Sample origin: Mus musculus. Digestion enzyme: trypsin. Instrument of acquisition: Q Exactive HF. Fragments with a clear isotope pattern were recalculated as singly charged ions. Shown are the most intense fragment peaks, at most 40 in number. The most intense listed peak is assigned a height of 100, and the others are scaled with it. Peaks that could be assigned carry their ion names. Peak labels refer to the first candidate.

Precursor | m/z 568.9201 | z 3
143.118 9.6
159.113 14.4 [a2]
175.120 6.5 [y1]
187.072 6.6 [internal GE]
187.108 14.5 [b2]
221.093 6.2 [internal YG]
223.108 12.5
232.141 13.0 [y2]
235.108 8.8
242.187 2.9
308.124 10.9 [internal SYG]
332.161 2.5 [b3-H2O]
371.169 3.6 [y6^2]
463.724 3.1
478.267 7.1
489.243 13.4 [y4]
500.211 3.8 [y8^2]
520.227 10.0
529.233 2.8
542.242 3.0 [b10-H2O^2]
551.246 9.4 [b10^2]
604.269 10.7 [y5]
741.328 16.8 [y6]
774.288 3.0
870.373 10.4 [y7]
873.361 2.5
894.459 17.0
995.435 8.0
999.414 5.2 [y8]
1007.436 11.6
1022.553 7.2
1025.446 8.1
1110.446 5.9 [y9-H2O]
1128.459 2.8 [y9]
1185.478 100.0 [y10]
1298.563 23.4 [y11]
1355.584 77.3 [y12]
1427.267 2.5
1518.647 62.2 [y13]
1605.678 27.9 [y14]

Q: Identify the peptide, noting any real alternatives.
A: VSYGIGEEEHDQEGR (confidence 99%)

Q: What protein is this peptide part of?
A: DNA repair nuclease/redox regulator APEX1 (Apex1, P28352), residues 141 to 155.

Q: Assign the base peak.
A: m/z 1185.478 = y10; the last 10 residues (GEEEHDQEGR), charge 1+.